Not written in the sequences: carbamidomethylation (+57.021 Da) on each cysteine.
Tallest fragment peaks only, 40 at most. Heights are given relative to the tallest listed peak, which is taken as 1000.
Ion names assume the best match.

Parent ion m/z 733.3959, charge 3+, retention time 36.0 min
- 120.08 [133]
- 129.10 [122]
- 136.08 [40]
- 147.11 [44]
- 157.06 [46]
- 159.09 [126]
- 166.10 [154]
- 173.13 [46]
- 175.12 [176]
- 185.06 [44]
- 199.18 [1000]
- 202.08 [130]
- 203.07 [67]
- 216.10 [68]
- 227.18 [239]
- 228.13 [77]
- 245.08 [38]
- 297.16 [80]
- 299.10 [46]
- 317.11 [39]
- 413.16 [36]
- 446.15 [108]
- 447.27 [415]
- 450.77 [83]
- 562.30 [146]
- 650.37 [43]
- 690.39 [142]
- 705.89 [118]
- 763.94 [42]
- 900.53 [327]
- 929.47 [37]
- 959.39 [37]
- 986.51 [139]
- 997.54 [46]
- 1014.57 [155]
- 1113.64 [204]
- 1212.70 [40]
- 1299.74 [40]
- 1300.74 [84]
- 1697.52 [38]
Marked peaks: {"175.12": "y1+", "185.06": "int(SD-H2O)", "199.18": "a2+", "202.08": "int(NS)", "203.07": "int(SD)", "216.10": "int(QS)", "227.18": "b2+", "228.13": "int(IN)", "245.08": "int(DE)", "299.10": "int(NSD-H2O)", "317.11": "int(NSD)", "446.15": "int(NSDE)", "447.27": "y4+", "450.77": "y8++", "562.30": "y5+", "650.37": "y12++", "690.39": "y6+", "705.89": "y13-NH3++", "763.94": "y14++", "900.53": "y8+", "929.47": "y17++", "986.51": "y18++", "997.54": "y9-NH3+", "1014.57": "y9+", "1113.64": "y10+", "1212.70": "y11+", "1299.74": "y12+"}
Possible sequences:
1. IINSDEVQSVVNPIKDGSKR | firm, 99%
Modifications: none | Molecular formula: C93H160N28O33 | Error: -2.0 ppm

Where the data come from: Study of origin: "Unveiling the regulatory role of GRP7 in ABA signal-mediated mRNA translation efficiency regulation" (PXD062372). Source species: Arabidopsis thaliana. The sample: material: seedlings, 3 days old; strain: Col-0; genotype: pACTIN2::FLAG-eL18y transgenic; extract: anti-FLAG immunoprecipitate; method: in-gel digest, nanoLC-MS/MS Q Exactive. Protein cleavage by trypsin. Fragmentation | HCD.